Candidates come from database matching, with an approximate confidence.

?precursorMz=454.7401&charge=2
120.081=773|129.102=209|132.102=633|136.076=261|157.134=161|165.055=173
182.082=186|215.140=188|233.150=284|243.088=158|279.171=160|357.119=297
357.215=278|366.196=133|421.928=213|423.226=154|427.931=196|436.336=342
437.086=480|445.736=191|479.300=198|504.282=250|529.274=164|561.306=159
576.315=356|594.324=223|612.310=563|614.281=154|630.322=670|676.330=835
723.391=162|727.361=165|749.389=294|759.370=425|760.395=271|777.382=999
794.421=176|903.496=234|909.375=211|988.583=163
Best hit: KEVFGDTL
Match confidence: 98%
Other candidates: none close
Elemental formula: C41H65N9O14
Theoretical neutral mass: 907.4651 Da
Precursor mass error: +0.6 ppm
Matched intensity: 44%
Bonds covered: 5 of 7
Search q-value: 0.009
Residues whose order the peaks leave open: K1-V3
Annotation:
132.102: y1
233.150: y2
357.215: b3
504.282: b4
561.306: b5
676.330: b6
777.382: b7
215.140: y2-H2O
759.370: b7-H2O
749.389: a7
445.736: prec-H2O++
120.081: Imm-F

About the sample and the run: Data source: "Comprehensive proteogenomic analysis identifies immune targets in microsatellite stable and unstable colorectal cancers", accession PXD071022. Sample organism: Homo sapiens. Sample conditions: material: primary tumor tissue (colon); clinical group: colorectal adenocarcinoma; extract: HLA class I peptides (W6/32 immunoprecipitation). No digest: the peptides were measured without adding a protease. Acquired on Orbitrap Ascend.